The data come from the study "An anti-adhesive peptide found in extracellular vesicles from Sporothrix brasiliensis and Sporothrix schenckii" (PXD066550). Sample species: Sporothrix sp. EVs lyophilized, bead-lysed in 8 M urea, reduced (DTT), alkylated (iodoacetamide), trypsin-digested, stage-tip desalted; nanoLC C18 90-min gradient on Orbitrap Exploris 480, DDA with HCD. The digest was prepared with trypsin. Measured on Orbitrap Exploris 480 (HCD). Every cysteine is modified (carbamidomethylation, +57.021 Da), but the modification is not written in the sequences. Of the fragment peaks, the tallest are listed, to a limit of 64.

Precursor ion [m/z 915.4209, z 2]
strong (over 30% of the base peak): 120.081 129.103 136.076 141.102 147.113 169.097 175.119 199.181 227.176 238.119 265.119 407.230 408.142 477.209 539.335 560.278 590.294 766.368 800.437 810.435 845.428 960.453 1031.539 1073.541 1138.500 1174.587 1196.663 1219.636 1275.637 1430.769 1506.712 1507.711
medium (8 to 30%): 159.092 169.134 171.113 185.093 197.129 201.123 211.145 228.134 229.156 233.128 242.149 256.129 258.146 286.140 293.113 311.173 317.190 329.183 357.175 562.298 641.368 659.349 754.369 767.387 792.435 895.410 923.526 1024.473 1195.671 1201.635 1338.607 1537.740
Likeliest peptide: YEDFTTIDWVQDAAR
Assignment confidence: 0.99
Formula: C82H116N20O28
Calculated mass: 1828.8268 Da
Mass error: +0.2 ppm
Backbone bonds with an ion: 11 of 14
Measured neutral mass: 1828.827 Da
Residues the ladder does not order: Y1-E2, Q11-D12
Peak assignments: 120.08 (imm(F)), 136.08 (imm(Y)), 159.09 (imm(W)), 175.12 (y1), 265.12 (a2), 293.11 (b2), 317.19 (y3), 408.14 (b3), 560.28 (y5), 659.35 (y6), 845.43 (y7), 960.45 (y8), 1073.54 (y9), 1174.59 (y10), 1275.64 (y11), 1537.74 (y13)